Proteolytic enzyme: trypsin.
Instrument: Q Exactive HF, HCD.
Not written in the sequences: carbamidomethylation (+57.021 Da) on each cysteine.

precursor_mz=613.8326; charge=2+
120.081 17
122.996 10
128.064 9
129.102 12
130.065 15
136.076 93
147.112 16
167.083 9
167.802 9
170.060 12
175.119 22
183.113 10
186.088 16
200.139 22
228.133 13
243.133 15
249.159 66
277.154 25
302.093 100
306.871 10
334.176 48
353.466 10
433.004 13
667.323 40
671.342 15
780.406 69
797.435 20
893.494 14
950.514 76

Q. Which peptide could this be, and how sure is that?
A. LYGIIYMTPR (high, 99%)

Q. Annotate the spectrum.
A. imm. Y (136.076) | y8 (950.514) | y6 (780.406) | a2 (249.159) | b3 (334.176) | y5 (667.323) | b2 (277.154) | y1 (175.119) | y7 (893.494)

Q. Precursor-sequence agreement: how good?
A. Referenced to the computed m/z of 613.8337, the error is -1.8 ppm.

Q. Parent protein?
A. Exopolyphosphatase (BSQ49_04585, A0A3S6QTD3, Liquorilactobacillus hordei), residues 5 to 14.

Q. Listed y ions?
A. y1, y5, y6, y7 and y8.